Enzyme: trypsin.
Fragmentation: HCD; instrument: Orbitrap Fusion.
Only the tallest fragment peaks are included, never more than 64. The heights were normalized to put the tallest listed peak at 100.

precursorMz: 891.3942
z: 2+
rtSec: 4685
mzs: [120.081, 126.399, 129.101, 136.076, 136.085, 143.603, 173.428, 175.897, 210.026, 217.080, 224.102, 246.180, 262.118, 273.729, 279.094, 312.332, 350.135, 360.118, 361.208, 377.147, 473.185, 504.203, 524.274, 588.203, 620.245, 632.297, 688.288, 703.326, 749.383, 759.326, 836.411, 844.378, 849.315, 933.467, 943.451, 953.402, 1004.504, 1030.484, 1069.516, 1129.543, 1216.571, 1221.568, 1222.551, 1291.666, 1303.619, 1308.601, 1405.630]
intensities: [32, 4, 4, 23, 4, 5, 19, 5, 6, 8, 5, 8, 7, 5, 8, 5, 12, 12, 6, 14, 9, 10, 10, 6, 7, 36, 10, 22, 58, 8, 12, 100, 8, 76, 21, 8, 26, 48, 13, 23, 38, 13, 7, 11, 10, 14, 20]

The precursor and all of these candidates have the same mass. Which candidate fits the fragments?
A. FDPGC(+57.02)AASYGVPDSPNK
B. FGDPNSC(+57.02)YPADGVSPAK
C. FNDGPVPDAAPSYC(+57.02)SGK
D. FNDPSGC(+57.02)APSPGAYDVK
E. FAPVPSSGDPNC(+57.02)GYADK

Answer D: FNDPSGC(+57.02)APSPGAYDVK. Ion matches (b and y): 0 for A, 1 for B, 4 for C, 14 for D and 1 for E.

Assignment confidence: 99%
Matched peaks: {"imm. F": 120.08, "y1-H2O": 129.10, "imm. Y": 136.08, "y2": 246.18, "b2": 262.12, "int AYD": 350.14, "b3-NH3": 360.12, "y3": 361.21, "b3": 377.15, "y4": 524.27, "y14++": 703.33, "y7": 749.38, "y8": 836.41, "b8": 849.32, "y9": 933.47, "y10": 1004.50, "y12": 1221.57, "y13": 1308.60, "y14": 1405.63}